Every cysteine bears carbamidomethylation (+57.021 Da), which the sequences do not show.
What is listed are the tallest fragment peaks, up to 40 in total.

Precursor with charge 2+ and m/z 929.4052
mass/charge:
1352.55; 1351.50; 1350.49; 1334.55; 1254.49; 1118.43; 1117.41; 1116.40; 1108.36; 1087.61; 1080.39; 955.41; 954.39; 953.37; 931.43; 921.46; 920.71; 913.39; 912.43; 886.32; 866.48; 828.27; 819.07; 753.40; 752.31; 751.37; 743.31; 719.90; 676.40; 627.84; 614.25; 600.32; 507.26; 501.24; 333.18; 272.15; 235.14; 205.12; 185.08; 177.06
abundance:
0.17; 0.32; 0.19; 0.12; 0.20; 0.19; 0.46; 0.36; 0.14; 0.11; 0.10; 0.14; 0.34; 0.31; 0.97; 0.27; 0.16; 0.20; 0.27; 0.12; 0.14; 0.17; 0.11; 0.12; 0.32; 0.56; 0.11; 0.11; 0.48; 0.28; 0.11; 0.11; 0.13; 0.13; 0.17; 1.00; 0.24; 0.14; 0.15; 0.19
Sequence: GFTDSPHYSDHLNDSR(+10.01) (high, 99%)
Mods: a heavy SILAC label on R16; Elemental formula: C72[13C]6H110N20[15N]4O29; Theoretical neutral mass: 1856.7953 Da; Error: +0.3 ppm; Bonds covered: 10 of 15; Species: Homo sapiens; Neutral mass: 1856.796 Da; Order not shown by the fragments: G1-F2, T3-S5, P6-H7, N13-D14
Peaks accounted for: {"185.08": "y1", "272.15": "y2", "501.24": "y4", "614.25": "y5", "751.37": "y6", "866.48": "y7", "953.37": "y8", "1116.40": "y9", "1350.49": "y11", "205.12": "b2", "177.06": "a2", "752.31": "y6 isotope"}

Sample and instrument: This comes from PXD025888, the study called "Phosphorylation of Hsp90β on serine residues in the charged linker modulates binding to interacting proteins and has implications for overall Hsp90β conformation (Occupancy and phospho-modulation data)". The biological material was derived from Homo sapiens. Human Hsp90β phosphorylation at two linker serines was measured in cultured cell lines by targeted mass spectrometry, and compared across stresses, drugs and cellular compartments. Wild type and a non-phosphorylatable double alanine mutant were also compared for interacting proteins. The spectra were recorded on Orbitrap Fusion. Expect fragment mass errors of up to 0.5 m/z.